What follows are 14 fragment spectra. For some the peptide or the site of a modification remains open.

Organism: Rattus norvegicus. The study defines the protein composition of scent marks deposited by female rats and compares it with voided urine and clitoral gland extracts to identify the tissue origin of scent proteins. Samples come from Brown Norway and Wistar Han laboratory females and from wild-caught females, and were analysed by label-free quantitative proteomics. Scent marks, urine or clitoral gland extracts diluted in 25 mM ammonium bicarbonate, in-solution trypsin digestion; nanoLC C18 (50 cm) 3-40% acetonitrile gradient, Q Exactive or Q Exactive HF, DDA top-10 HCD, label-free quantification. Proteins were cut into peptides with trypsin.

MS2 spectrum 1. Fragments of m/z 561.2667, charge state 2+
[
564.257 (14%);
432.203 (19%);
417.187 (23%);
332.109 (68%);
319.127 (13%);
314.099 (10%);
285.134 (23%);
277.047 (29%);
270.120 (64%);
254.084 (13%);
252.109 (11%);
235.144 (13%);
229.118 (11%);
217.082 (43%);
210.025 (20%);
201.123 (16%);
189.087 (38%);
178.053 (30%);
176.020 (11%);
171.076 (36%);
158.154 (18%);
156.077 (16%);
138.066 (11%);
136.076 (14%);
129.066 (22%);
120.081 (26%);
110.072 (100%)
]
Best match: TDDIIFFHN
Confidence in the match: 99%
Alternatives: -
Peak identities:
- imm H, 110.072
- imm F, 120.081
- a2, 189.087
- internal-DI-CO, 201.123
- b2, 217.082
- internal-DI, 229.118
- y2-H2O, 252.109
- y2, 270.120
- internal-FH, 285.134
- b3-H2O, 314.099
- b3, 332.109
- y3, 417.187
- internal-FFH, 432.203
- y4, 564.257

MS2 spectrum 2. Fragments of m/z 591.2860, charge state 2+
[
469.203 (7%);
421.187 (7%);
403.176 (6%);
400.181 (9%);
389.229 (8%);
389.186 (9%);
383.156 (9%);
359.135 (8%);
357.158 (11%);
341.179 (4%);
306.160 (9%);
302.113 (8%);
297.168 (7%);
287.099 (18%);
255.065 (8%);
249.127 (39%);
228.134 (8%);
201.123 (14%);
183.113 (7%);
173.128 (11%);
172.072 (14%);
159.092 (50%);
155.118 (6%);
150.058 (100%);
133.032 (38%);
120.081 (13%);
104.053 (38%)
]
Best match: LNGDWFSIVM
Confidence in the match: 70%
Alternatives: none of these (confidence 30%)
Peak identities:
- imm M, 104.053
- imm F, 120.081
- y1, 150.058
- imm W, 159.092
- internal-NG, 172.072
- internal-SI-CO, 173.128
- internal-SI-H2O, 183.113
- internal-SI, 201.123
- b2, 228.134
- y2, 249.127
- internal-NGD, 287.099
- internal-DW, 302.113
- internal-GDW, 359.135
- b4-NH3, 383.156
- b4, 400.181
- internal-WFS-H2O, 403.176
- internal-WFS, 421.187

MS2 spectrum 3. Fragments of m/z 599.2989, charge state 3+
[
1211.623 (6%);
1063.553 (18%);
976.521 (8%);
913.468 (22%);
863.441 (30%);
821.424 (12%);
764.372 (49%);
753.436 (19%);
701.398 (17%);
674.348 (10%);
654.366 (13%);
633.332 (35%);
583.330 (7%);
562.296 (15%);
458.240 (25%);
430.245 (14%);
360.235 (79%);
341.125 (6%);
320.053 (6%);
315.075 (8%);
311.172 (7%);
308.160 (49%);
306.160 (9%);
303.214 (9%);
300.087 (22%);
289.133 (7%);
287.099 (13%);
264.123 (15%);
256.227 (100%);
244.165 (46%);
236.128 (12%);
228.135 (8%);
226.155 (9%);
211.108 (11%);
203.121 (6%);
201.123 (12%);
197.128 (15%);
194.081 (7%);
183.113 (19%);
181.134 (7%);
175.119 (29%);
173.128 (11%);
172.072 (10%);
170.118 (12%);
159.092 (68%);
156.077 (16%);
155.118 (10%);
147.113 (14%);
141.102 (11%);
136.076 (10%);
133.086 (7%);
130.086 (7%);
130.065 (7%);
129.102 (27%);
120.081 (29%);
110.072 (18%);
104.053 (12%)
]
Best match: LNGDWFSIVMASDK(cam)R
Confidence in the match: 50%
Alternatives: LNGDWFSIVMASD(cam)KR (confidence 20%); none of these (confidence 30%)
Peak identities (first sequence):
- imm M, 104.053
- imm F, 120.081
- imm W, 159.092
- internal-NG, 172.072
- internal-SI-CO, 173.128
- y1, 175.119
- internal-SI-H2O, 183.113
- internal-SI, 201.123
- b2-NH3, 211.108
- b2, 228.135
- internal-NGD, 287.099
- y2, 360.235
- y3-NH3, 458.240
- y4, 562.296
- y5, 633.332
- y6, 764.372
- y7, 863.441
- y8, 976.521
- y9, 1063.553

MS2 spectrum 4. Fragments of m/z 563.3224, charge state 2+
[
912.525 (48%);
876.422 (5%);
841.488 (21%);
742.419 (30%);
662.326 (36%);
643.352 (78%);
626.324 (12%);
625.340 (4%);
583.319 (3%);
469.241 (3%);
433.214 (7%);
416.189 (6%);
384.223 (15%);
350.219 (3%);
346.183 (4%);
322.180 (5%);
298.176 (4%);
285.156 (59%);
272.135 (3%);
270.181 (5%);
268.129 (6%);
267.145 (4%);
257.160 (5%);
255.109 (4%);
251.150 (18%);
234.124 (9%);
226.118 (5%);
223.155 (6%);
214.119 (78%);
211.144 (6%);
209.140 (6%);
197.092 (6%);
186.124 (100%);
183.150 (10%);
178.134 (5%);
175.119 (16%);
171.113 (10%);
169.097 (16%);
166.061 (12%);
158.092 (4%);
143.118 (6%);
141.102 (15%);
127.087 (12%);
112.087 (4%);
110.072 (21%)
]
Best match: NVAVVPISGNR
Confidence in the match: 99%
Alternatives: -
Peak identities:
- imm R-NH3, 112.087
- internal-VA-CO, 143.118
- y1-NH3, 158.092
- internal-VA, 171.113
- y1, 175.119
- internal-PI-CO, 183.150
- a2, 186.124
- b2-NH3, 197.092
- internal-PI, 211.144
- b2, 214.119
- a3, 257.160
- b3-H2O, 267.145
- b3-NH3, 268.129
- internal-VAV, 270.181
- y2-NH3, 272.135
- b3, 285.156
- internal-PIS, 298.176
- y6²⁺, 322.180
- y3, 346.183
- b4, 384.223
- y4-NH3, 416.189
- y4, 433.214
- internal-PISGN, 469.241
- y6-H2O, 625.340
- y6-NH3, 626.324
- y6, 643.352
- y7, 742.419
- y8, 841.488
- y9, 912.525

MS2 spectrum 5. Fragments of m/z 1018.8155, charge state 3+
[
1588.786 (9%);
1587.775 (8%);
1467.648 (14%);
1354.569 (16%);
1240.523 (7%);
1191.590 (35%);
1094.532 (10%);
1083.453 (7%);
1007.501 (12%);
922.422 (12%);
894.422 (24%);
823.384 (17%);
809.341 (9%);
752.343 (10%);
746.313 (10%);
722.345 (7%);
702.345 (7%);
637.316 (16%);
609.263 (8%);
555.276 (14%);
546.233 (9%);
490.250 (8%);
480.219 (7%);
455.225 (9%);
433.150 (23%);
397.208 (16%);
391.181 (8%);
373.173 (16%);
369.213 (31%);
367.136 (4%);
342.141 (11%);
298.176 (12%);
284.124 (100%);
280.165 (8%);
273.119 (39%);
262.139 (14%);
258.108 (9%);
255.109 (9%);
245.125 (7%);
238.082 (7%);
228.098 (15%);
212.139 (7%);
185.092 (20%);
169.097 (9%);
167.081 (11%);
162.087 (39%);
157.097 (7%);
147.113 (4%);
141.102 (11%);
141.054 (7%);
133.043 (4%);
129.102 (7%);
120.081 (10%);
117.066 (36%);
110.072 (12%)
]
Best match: (cam)-SQC(cam)LAEIEHDNIPADLPSIAADFVEDK
Confidence in the match: 70%
Alternatives: none of these (confidence 30%)
Peak identities:
- imm H, 110.072
- a1, 117.066
- imm F, 120.081
- y1-H2O, 129.102
- imm C(cam), 133.043
- internal-PA-CO, 141.102
- y1, 147.113
- internal-PS-CO, 157.097
- internal-PS-H2O, 167.081
- internal-PA, 169.097
- internal-PS, 185.092
- a2, 245.125
- b2-H2O, 255.109
- internal-AAD, 258.108
- y2, 262.139
- b2, 273.119
- internal-LPS-H2O, 280.165
- internal-PAD, 284.124
- internal-LPS, 298.176
- internal-HDN, 367.136
- internal-PSIA, 369.213
- y3-H2O, 373.173
- y3, 391.181
- internal-IPAD, 397.208
- b3, 433.150
- internal-HDNI, 480.219
- y4, 490.250
- b4, 546.233
- internal-PSIAAD, 555.276
- y5, 637.316
- b6, 746.313
- y6, 752.343
- y7, 823.384
- y8, 894.422
- y9, 1007.501
- y10, 1094.532
- y11, 1191.590
- b10, 1240.523
- b11, 1354.569
- b12, 1467.648
- y15, 1587.775
- y15 iso1, 1588.786

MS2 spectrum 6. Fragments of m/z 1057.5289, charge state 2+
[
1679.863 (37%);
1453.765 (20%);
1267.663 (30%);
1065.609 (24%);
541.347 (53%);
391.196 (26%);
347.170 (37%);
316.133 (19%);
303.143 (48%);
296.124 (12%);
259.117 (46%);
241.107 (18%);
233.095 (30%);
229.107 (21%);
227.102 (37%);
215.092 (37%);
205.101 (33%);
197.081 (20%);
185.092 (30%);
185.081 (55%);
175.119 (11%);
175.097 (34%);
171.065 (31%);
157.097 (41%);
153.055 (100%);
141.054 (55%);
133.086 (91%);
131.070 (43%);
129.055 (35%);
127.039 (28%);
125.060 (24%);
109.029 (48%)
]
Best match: TMTTPESVSDFYTLPVGIR
Confidence in the match: 90%
Alternatives: -
Peak identities:
- y1, 175.119
- a2, 205.101
- b2, 233.095
- b3-H2O, 316.133
- y5, 541.347
- y9, 1065.609
- y11, 1267.663
- y13, 1453.765
- y15, 1679.863

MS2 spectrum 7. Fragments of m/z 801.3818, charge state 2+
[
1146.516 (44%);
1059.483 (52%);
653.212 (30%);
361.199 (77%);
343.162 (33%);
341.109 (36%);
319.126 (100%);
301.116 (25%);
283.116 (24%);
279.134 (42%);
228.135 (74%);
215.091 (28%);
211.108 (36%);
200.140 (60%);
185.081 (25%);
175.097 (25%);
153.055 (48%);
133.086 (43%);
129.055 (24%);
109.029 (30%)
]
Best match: NLDISPSEVNGDWR
Confidence in the match: 90%
Alternatives: -
Peak identities:
- a2, 200.140
- b2-NH3, 211.108
- b2, 228.135
- b3, 343.162
- y2, 361.199
- y9, 1059.483
- y10, 1146.516

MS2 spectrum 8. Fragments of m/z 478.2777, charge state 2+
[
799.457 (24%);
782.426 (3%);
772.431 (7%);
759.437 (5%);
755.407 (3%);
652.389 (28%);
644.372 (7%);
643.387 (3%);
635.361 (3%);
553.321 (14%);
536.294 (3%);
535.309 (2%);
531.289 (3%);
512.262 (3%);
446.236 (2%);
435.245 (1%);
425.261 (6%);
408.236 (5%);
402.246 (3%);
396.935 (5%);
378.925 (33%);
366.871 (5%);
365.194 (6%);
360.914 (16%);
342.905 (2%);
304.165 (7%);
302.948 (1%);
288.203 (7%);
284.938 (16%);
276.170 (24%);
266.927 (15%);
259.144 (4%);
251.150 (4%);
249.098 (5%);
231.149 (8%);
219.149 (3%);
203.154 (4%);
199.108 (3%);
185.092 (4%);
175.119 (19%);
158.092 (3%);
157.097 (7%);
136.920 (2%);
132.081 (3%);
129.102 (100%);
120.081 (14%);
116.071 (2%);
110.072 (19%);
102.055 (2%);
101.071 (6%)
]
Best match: (cam)-VFVQHIR
Confidence in the match: 90%
Alternatives: -
Peak identities:
- imm Q, 101.071
- imm H, 110.072
- imm F, 120.081
- a1, 129.102
- b1, 157.097
- y1-NH3, 158.092
- y1, 175.119
- internal-HI, 251.150
- a2, 276.170
- y2, 288.203
- b2, 304.165
- internal-VQH, 365.194
- y3-NH3, 408.236
- y3, 425.261
- internal-FVQH, 512.262
- b4, 531.289
- y4-H2O, 535.309
- y4-NH3, 536.294
- y4, 553.321
- y5-NH3, 635.361
- y5, 652.389
- y6-NH3, 782.426
- y6, 799.457

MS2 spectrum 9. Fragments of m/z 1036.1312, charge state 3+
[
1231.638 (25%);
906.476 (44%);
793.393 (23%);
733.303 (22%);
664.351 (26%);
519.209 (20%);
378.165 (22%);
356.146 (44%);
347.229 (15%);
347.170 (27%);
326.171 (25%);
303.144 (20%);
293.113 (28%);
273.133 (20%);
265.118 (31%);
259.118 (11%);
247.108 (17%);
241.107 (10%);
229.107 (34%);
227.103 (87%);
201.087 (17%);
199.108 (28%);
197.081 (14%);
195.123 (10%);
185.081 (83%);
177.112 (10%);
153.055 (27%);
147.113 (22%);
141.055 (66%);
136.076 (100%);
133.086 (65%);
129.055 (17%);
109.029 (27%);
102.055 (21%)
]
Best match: GTPEEYVDYVAEYEDDPEVLESTESIK
Confidence in the match: 60%
Alternatives: none of these (confidence 40%)
Peak identities:
- imm E, 102.055
- imm Y, 136.076
- y1, 147.113
- internal-PEV, 326.171
- y3, 347.229
- internal-PEE, 356.146
- internal-YVD, 378.165
- internal-PEEY, 519.209
- y6, 664.351
- internal-PEEYVD, 733.303
- y7, 793.393
- y8, 906.476
- y11, 1231.638

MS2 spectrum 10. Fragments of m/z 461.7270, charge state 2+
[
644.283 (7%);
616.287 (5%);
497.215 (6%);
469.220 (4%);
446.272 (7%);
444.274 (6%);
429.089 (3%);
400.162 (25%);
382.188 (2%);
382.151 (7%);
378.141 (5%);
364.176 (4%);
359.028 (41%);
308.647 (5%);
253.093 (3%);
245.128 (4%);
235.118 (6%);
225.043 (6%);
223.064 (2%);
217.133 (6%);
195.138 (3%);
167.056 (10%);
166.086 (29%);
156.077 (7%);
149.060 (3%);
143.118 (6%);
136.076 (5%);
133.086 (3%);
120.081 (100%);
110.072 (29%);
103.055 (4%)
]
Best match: FDHPFIF
Confidence in the match: 95%
Alternatives: -
Peak identities:
- imm H, 110.072
- imm F, 120.081
- y1, 166.086
- internal-PF-CO, 217.133
- internal-HP, 235.118
- internal-PF, 245.128
- internal-DH, 253.093
- b3-H2O, 382.151
- internal-HPF, 382.188
- b3, 400.162
- a4, 469.220
- b4, 497.215
- a5, 616.287
- b5, 644.283

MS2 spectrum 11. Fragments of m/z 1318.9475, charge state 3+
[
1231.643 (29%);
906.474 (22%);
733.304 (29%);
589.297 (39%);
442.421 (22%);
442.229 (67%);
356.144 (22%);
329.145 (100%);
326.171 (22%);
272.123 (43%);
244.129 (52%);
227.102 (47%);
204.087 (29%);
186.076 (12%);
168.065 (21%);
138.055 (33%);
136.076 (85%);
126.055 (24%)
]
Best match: (cam)-DVGLFLFGTPEEYVDYVAEYEDDPEVLESTESIK
Confidence in the match: 40%
Alternatives: none of these (confidence 60%)
Peak identities:
- imm Y, 136.076
- internal-PE, 227.102
- a2, 244.129
- b2, 272.123
- internal-PEV, 326.171
- b3, 329.145
- internal-PEE, 356.144
- b4, 442.229
- b5, 589.297
- internal-PEEYVD, 733.304
- b8, 906.474
- y11, 1231.643

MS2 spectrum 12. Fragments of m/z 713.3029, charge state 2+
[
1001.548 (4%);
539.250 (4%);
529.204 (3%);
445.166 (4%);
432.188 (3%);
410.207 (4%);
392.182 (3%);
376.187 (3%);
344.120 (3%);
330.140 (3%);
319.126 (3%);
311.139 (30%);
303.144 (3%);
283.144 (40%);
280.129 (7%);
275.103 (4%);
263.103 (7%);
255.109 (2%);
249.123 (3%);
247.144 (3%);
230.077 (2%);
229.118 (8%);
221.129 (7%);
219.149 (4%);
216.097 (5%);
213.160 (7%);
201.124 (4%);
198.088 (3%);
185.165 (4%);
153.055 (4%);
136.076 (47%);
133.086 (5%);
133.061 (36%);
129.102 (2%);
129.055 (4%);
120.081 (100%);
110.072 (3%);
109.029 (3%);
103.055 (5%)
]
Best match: YFVEYDGGNTFN
Confidence in the match: 70%
Alternatives: none of these (confidence 30%)
Peak identities:
- imm F, 120.081
- y1, 133.061
- imm Y, 136.076
- internal-NT-H2O, 198.088
- internal-VE-CO, 201.124
- internal-NT, 216.097
- internal-FV-CO, 219.149
- internal-TF-CO, 221.129
- internal-VE, 229.118
- internal-DGG, 230.077
- internal-FV, 247.144
- internal-TF, 249.123
- y2-NH3, 263.103
- y2, 280.129
- a2, 283.144
- b2, 311.139
- internal-GGNT, 330.140
- internal-DGGN, 344.120
- internal-FVE, 376.187
- internal-VEY, 392.182
- b3, 410.207
- b4, 539.250

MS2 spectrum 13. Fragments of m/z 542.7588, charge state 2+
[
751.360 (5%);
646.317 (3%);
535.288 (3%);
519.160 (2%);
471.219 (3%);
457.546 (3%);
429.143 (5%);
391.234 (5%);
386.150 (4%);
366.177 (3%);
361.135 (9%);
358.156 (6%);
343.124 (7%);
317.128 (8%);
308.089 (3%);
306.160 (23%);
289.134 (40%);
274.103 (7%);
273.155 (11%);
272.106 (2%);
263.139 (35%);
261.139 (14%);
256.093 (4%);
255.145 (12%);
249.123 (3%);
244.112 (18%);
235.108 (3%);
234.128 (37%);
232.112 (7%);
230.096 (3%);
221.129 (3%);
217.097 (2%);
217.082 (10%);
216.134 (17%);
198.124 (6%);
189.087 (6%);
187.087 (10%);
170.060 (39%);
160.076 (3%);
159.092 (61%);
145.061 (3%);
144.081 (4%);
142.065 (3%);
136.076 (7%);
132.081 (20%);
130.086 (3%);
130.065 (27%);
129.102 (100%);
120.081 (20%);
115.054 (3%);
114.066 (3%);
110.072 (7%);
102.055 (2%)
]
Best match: WFSEGSKPF
Confidence in the match: 75%
Alternatives: none of these (confidence 25%)
Peak identities:
- imm E, 102.055
- imm F, 120.081
- imm W, 159.092
- internal-GSK-H2O, 255.145
- internal-SEG-H2O, 256.093
- y2, 263.139
- internal-GSK, 273.155
- internal-SEG, 274.103
- a2, 306.160
- internal-SEGS, 361.135
- y3, 391.234
- y5, 535.288
- y6-H2O, 646.317
- y7, 751.360

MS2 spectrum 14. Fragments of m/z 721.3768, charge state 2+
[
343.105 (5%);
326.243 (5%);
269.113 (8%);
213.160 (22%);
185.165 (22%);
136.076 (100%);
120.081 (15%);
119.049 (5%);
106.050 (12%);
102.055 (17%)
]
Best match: IVLFDTLLEEYS
Confidence in the match: 75%
Alternatives: none of these (confidence 25%)
Peak identities:
- imm E, 102.055
- y1, 106.050
- imm F, 120.081
- imm Y, 136.076
- a2, 185.165
- b2, 213.160
- y2, 269.113
- b3, 326.243